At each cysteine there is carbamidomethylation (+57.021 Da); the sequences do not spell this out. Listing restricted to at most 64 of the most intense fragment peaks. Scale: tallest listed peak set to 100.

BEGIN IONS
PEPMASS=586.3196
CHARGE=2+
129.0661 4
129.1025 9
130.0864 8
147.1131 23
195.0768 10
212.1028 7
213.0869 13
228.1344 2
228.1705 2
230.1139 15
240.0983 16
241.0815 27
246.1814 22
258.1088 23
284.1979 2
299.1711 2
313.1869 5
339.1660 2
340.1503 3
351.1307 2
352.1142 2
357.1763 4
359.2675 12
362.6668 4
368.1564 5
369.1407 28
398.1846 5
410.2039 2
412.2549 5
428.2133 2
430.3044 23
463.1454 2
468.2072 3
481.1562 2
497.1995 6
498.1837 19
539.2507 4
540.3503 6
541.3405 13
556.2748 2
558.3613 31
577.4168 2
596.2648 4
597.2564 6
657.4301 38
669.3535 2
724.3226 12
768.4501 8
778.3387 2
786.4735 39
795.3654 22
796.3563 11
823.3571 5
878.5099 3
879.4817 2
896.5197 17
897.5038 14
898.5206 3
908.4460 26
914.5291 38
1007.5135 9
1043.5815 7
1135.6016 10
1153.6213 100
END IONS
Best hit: QEQEVQALVK [confident, 99%]
Elemental formula: C50H86N14O18 | Theoretical neutral mass: 1170.6245 Da | Bonds covered: 9 of 9 | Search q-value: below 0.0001 | Protein match: Nesprin-1-like isoform X1 (LOC113497210, A0A7E5VVT2) | Location: 11530-11539 | Neutral mass: 1170.625 Da
Assignments:
| m/z | ion |
|---|---|
| 129.1025 | y1-H2O |
| 130.0864 | y1-NH3 |
| 147.1131 | y1 |
| 228.1344 | int VQ |
| 228.1705 | y2-H2O |
| 230.1139 | a2 |
| 240.0983 | b2-H2O |
| 241.0815 | b2-NH3 |
| 246.1814 | y2 |
| 258.1088 | b2 |
| 284.1979 | int ALV |
| 299.1711 | int VQA |
| 313.1869 | int QAL |
| 339.1660 | int QEV-H2O |
| 357.1763 | int QEV |
| 359.2675 | y3 |
| 368.1564 | b3-H2O |
| 369.1407 | b3-NH3 |
| 412.2549 | int VQAL |
| 428.2133 | int EVQA |
| 430.3044 | y4 |
| 497.1995 | b4-H2O |
| 498.1837 | b4-NH3 |
| 541.3405 | y5-NH3 |
| 558.3613 | y5 |
| 596.2648 | b5-H2O |
| 597.2564 | b5-NH3 |
| 657.4301 | y6 |
| 724.3226 | b6-H2O |
| 786.4735 | y7 |
| 795.3654 | b7-H2O |
| 896.5197 | y8-H2O |
| 897.5038 | y8-NH3 |
| 908.4460 | b8-H2O |
| 914.5291 | y8 |
| 1007.5135 | b9-H2O |
| 1043.5815 | y9 |

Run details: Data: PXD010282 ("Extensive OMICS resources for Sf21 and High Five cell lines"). Species listed for the study: Spodoptera frugiperda and Trichoplusia ni. Sample conditions: strain: High Five; material: cells; extract: tryptic peptides, high pH reversed-phase prefractionated; method: MaxQuant Andromeda peak list, HCD FTMS. Peptides were generated by digestion with trypsin. Multiply charged fragments may be listed at their singly charged m/z, since the data were charge-deconvoluted.